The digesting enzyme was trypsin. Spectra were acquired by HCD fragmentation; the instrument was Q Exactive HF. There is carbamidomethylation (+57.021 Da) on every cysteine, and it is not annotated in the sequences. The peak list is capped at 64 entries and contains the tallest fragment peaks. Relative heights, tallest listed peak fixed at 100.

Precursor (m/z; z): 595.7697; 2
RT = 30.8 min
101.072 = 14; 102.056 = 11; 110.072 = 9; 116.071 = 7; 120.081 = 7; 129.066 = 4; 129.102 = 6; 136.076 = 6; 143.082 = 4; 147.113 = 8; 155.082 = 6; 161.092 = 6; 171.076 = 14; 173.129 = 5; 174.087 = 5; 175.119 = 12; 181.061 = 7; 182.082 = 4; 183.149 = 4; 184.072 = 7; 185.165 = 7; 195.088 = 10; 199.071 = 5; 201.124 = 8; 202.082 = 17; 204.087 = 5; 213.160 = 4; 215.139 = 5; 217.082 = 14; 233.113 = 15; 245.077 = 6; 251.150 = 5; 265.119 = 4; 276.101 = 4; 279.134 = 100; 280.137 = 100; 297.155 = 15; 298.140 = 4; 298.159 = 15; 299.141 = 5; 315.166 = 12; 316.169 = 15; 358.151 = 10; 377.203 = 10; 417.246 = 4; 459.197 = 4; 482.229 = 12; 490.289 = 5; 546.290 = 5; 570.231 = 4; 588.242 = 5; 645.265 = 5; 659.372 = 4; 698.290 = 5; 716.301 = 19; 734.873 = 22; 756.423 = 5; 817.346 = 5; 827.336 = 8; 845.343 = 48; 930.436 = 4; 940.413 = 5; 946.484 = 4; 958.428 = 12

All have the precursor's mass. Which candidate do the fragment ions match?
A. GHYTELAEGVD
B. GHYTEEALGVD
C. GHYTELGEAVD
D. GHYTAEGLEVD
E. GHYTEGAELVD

GHYTEGAELVD, candidate E.

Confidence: 0.99
Assigned peaks:
imm. E: 102.056
imm. H: 110.072
imm. Y: 136.076
b2: 195.088
y2: 233.113
b3: 358.151
b4: 459.197
b5-H2O: 570.231
b5: 588.242
b6: 645.265
b7-H2O: 698.290
b7: 716.301
a8: 817.346
b8-H2O: 827.336
b8: 845.343
a9: 930.436
b9-H2O: 940.413
b9: 958.428